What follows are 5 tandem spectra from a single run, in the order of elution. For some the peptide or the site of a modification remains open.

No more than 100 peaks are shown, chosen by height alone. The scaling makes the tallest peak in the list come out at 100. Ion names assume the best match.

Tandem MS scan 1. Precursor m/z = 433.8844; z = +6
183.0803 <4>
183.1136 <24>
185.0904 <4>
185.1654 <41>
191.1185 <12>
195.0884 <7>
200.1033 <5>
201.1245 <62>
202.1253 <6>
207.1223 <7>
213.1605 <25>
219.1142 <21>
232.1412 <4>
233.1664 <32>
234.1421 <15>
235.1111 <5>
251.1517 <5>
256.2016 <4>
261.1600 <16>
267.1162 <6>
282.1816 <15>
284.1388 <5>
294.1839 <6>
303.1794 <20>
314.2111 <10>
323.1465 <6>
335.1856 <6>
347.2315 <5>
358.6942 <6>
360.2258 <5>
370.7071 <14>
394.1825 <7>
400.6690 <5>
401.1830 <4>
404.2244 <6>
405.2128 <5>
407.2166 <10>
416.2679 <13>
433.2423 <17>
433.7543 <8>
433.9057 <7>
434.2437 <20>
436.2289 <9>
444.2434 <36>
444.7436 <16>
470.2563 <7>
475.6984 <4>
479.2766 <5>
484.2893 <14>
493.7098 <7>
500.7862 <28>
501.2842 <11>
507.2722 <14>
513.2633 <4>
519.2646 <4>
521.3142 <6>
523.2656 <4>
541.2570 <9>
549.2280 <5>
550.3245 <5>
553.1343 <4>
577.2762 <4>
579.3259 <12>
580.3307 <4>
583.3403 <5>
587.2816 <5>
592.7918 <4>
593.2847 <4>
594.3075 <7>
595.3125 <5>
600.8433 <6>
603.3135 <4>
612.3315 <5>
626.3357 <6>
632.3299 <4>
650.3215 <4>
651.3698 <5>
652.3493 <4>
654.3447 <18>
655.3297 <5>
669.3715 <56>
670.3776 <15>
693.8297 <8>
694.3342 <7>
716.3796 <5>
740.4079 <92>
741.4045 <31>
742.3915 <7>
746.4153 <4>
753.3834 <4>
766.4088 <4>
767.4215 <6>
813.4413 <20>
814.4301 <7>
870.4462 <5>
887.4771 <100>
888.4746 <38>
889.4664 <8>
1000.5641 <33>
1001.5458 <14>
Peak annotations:
y2: 232.1412
y3: 303.1794
y4: 416.2679
y5: 579.3259
y6: 716.3796
y6^2: 358.6942
y7: 813.4413
y7^2: 407.2166
y9^2: 519.2646
y10^2: 592.7918
y12^2: 693.8297
b3: 394.1825
b6^2: 323.1465
b12^2: 650.3215
y5+i: 580.3307
y12^2+i: 694.3342
Likeliest peptide: VYMGHGGKPWVSDFSHPHYLAGR [0.90]
Theoretical neutral mass: 2597.2386 Da
Backbone bonds with an ion: 12 of 22
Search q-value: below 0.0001
Protein's organism: Homo sapiens

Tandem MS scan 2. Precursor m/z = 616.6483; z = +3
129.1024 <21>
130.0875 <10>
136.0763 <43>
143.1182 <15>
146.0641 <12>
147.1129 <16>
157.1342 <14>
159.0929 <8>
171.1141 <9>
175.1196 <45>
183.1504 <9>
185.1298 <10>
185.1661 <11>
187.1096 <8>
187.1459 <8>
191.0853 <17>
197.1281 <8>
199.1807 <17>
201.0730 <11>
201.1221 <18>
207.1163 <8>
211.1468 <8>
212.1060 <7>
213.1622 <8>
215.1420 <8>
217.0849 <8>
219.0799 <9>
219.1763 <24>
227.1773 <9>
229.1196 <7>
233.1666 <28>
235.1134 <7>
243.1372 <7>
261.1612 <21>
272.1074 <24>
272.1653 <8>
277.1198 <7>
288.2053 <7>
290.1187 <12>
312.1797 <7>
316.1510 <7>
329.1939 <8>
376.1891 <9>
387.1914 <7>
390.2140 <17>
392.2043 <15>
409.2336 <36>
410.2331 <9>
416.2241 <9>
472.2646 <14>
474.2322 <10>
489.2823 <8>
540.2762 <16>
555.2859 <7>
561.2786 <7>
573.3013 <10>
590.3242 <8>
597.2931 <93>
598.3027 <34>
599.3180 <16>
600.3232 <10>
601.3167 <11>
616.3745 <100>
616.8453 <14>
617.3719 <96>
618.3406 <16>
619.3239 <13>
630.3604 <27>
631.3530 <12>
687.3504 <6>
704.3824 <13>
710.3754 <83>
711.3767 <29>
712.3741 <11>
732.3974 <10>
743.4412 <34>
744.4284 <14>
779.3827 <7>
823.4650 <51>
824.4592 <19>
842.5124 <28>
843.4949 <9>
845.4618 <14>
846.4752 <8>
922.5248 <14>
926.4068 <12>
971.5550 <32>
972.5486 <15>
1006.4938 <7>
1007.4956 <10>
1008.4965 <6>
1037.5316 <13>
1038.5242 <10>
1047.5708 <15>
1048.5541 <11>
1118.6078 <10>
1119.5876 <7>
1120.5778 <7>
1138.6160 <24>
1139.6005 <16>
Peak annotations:
y1: 175.1196
y2: 312.1797
y3: 409.2336
y4: 540.2762
y5: 597.2931
y6: 710.3754
y7: 823.4650
y8: 922.5248
y10: 1138.6160
b2: 219.0799
b3: 290.1187
b9: 926.4068
y3-NH3: 392.2043
b2-H2O: 201.0730
b3-H2O: 272.1074
a2: 191.0853
int TDV: 316.1510
int GITD: 387.1914
imm(Y): 136.0763
y3+i: 410.2331
y6+i: 711.3767
y6+2i: 712.3741
Likeliest peptide: MSAYSGITDVIIGMPHR [0.99]
Theoretical neutral mass: 1846.9070 Da
Backbone bonds with an ion: 11 of 16
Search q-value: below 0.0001
Protein's organism: Homo sapiens
Apparently also in the isolation window: LFEVITLSGPR, charge 2, m/z 616.36; its peaks: b2 261.1612, y3 329.1939, y4 416.2241, y6 630.3604, y7 743.4412, y8 842.5124, y9 971.5550

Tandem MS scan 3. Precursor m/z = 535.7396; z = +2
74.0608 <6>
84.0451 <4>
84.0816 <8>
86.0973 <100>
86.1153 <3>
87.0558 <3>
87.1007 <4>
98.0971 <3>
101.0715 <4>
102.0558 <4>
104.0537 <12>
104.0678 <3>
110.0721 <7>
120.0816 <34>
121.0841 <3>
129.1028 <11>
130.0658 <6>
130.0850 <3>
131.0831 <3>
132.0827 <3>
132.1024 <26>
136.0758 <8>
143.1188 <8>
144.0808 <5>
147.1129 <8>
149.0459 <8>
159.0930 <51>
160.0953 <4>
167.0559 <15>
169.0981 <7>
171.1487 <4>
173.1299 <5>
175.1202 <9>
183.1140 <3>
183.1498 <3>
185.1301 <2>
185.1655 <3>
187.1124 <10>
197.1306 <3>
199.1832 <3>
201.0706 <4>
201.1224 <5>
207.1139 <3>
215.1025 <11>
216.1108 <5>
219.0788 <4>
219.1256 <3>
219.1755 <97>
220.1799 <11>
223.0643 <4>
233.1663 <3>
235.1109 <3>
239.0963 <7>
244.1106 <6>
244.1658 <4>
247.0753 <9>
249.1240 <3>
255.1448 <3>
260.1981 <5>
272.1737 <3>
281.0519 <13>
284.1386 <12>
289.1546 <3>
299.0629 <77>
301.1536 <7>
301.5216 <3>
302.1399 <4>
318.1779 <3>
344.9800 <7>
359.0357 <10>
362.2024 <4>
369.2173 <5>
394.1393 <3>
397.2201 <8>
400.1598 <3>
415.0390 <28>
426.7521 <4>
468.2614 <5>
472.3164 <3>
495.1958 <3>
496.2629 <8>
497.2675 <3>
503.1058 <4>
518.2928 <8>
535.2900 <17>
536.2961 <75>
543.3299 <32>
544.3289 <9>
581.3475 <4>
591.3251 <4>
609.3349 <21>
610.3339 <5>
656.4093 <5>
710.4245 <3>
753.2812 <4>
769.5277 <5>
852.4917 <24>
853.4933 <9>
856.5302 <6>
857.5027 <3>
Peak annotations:
y1: 132.1024
y2: 318.1779
b2: 247.0753
b3: 394.1393
b4: 495.1958
b7: 753.2812
a2: 219.0788
imm(T): 74.0608
imm(L/I): 86.0973
imm(N): 87.0558
imm(M): 104.0537
imm(F): 120.0816
imm(W): 159.0930
imm(L/I)+i: 87.1007
imm(F)+i: 121.0841
imm(W)+i: 160.0953
Likeliest peptide: MDFTSNGWL [0.95]
Theoretical neutral mass: 1069.4539 Da
Backbone bonds with an ion: 5 of 8
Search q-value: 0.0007
Protein's organism: Homo sapiens

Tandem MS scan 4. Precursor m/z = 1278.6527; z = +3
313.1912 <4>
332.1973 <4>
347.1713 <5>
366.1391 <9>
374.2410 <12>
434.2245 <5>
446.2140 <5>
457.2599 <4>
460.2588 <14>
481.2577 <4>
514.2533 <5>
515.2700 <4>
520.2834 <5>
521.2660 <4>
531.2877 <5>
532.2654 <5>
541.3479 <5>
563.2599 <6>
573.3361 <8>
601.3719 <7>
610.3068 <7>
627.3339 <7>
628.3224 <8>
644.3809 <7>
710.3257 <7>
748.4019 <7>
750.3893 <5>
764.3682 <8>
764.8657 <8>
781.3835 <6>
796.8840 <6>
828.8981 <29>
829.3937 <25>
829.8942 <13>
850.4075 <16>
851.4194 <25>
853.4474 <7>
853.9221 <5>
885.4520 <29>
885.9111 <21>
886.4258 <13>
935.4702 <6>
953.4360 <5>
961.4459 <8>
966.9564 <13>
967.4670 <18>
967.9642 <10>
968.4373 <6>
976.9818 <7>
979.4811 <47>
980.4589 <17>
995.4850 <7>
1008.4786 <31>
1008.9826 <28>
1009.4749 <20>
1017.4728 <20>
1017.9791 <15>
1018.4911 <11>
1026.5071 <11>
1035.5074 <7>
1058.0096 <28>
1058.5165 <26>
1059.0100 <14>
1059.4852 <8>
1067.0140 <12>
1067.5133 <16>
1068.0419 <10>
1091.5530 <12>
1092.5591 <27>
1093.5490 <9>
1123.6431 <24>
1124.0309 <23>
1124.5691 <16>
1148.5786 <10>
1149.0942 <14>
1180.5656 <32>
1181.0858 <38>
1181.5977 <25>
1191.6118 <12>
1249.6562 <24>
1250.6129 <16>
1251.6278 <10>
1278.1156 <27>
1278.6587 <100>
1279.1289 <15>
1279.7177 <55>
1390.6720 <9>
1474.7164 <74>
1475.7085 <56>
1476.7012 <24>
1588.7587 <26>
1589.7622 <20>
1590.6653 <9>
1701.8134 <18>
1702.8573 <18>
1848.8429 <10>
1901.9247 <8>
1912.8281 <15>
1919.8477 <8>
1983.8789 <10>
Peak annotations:
y4: 434.2245
y5: 563.2599
y6: 710.3257
y7: 781.3835
y9: 979.4811
y10: 1092.5591
y11: 1191.6118
y14: 1474.7164
y15: 1588.7587
y16^2: 851.4194
b5: 541.3479
b13: 1390.6720
b14^2: 764.3682
b15^2: 828.8981
b16^2: 885.4520
b17^2: 966.9564
b18^2: 1017.4728
b19^2: 1067.0140
b21^2: 1180.5656
y9-H2O: 961.4459
b18-H2O^2: 1008.4786
b19-H2O^2: 1058.0096
b14^2+i: 764.8657
b15^2+i: 829.3937
b15^2+2i: 829.8942
b18-H2O^2+i: 1008.9826
b18^2+i: 1017.9791
b19-H2O^2+i: 1058.5165
b19-H2O^2+2i: 1059.0100
b19^2+i: 1067.5133
y14+i: 1475.7085
y14+2i: 1476.7012
y15+i: 1589.7622
Likeliest peptide: LGTIRPSSSVM[Oxidation]NMHEIYTVLNPGEVLPTAFEASEK [0.70]; else LGTIRPSSSVMNM[Oxidation]HEIYTVLNPGEVLPTAFEASEK [0.30]
Protein's organism: Homo sapiens

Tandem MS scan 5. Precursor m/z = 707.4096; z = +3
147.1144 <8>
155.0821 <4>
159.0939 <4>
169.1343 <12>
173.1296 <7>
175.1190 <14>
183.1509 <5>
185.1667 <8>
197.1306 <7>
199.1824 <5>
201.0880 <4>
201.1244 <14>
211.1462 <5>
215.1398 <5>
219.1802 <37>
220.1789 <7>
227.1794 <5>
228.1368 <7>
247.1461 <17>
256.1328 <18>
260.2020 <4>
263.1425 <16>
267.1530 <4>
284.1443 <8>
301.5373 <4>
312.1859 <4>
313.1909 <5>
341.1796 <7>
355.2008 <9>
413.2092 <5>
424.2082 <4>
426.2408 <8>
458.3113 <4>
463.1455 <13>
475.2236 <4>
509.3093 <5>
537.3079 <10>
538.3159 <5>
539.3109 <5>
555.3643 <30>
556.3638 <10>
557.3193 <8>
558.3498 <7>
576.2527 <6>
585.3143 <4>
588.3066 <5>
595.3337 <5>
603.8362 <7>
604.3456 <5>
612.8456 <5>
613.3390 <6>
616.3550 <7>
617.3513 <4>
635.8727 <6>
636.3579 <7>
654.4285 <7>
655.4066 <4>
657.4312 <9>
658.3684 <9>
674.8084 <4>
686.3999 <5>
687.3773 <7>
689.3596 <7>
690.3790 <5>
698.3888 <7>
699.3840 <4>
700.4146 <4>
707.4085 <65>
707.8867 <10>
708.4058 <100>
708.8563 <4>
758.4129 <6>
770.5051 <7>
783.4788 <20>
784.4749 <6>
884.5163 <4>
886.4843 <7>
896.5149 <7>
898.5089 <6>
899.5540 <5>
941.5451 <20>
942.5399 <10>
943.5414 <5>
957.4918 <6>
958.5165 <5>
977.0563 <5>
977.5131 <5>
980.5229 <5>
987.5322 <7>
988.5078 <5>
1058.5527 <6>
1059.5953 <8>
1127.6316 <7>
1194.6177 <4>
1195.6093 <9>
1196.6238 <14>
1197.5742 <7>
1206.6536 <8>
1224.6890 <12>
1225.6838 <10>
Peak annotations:
y1: 175.1190
y4: 458.3113
y5: 555.3643
y6: 654.4285
y7: 783.4788
y8: 884.5163
y9: 941.5451
y10: 1127.6316
y11: 1224.6890
y11^2: 612.8456
b2: 247.1461
b7: 700.4146
b9: 896.5149
y11-H2O: 1206.6536
y11-H2O^2: 603.8362
p^3: 707.4085
int PVSGPV: 537.3079
imm(W): 159.0939
int PVSGPV+i: 538.3159
y5+i: 556.3638
y11+i: 1225.6838
Likeliest peptide: FVLPVSGPVPWGTEVPGLIR [0.99]
Theoretical neutral mass: 2119.1830 Da
Backbone bonds with an ion: 11 of 19
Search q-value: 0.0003
Protein's organism: Homo sapiens

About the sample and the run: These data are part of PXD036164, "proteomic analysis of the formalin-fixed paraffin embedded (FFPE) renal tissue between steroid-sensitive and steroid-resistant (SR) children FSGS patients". The sample analysed here came from Homo sapiens. Recorded for this sample: material: kidney biopsy, formalin-fixed paraffin-embedded; clinical group: focal segmental glomerulosclerosis (children). Protease: trypsin. For these measurements the instrument was Q Exactive HF and fragmentation was done by HCD.